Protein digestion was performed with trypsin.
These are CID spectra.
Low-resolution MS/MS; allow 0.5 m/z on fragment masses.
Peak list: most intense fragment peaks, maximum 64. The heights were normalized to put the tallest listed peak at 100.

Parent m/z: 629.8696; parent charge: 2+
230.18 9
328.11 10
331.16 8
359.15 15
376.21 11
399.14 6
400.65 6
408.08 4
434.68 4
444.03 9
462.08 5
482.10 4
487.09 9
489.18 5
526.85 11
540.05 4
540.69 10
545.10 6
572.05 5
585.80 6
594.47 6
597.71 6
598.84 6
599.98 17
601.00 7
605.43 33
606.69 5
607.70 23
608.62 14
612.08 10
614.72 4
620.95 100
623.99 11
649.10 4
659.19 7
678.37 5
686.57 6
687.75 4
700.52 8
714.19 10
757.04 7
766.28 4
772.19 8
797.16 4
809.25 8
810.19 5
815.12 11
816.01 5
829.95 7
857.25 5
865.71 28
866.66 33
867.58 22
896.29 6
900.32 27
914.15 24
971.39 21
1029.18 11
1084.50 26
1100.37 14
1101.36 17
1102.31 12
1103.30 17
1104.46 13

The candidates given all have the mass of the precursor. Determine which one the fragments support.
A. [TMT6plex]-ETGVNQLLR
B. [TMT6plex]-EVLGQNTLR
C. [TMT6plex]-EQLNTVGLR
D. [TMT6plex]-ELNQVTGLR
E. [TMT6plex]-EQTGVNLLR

The answer is C, [TMT6plex]-EQLNTVGLR. Matching b and y ions: 5 for A, 4 for B, 13 for C, 7 for D and 7 for E.

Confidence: 99%
Peak annotations:
y3-NH3 328.11
a1 331.16
b1 359.15
y4 444.03
b2 487.09
y5 545.10
a3 572.05
b3 599.98
b3 13C 601.00
precursor-H2O^2 620.95
y6 659.19
b4 714.19
y7 772.19
b5-H2O 797.16
b5 815.12
b5 13C 816.01
b6-H2O 896.29
y8 900.32
b6 914.15
b7 971.39
b8 1084.50